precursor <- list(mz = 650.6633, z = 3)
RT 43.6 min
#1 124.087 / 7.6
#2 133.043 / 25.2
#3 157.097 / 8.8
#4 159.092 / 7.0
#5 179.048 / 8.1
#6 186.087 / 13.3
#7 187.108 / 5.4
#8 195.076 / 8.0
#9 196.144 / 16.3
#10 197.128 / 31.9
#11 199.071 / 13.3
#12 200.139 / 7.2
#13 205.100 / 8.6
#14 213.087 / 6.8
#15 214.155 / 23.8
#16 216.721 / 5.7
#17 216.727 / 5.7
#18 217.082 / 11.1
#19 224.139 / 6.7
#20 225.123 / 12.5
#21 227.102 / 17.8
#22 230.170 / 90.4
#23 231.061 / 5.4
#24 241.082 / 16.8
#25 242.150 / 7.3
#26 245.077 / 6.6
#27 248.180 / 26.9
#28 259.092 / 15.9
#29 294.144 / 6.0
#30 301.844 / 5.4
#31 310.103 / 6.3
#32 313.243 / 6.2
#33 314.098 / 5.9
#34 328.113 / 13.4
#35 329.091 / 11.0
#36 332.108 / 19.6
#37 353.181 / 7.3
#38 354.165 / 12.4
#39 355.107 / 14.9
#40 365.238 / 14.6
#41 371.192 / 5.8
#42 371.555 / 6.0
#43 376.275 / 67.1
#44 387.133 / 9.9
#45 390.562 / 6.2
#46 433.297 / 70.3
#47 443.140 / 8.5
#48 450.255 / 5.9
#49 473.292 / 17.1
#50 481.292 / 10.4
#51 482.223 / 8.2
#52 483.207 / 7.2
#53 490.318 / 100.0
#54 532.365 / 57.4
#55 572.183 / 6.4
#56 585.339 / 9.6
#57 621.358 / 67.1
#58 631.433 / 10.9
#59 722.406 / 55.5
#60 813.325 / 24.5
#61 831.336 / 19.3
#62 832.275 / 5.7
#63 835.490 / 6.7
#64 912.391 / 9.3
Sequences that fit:
#1 QIEESEDVANLTMNK(+229.16), 99%
Mods: a TMT 6/10/11-plex tag on K15; Molecular formula: C78[13C]4H137N20[15N]O31S; Error: +3.4 ppm; Cleavages seen: 8 of 14; Observed mass: 1948.968 Da; Residues the ladder does not order: Q1-I2, E4-D7, V8-N10
Peak assignments: internal AN (186.087); internal ES-H2O (199.071); a2 (214.155); internal ES (217.082); b2-H2O (224.139); b2-NH3 (225.123); cleaved tag (230.170); internal EE-H2O (241.082); b2 (242.150); internal ED (245.077); internal EE (259.092); internal SED-H2O (314.098); internal SED (332.108); b3-H2O (353.181); b3-NH3 (354.165); b3 (371.192); y1 (376.275); y2-NH3 (473.292); b4-H2O (482.223); b4-NH3 (483.207); y2 (490.318); y3 (621.358); y4 (722.406); b7-H2O (813.325); b7 (831.336); y5 (835.490); b8-H2O (912.391)

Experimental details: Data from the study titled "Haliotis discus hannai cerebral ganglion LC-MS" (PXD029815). The sample derives from Haliotis discus hannai. Cleaved with trypsin. Setup: LTQ FT, HCD.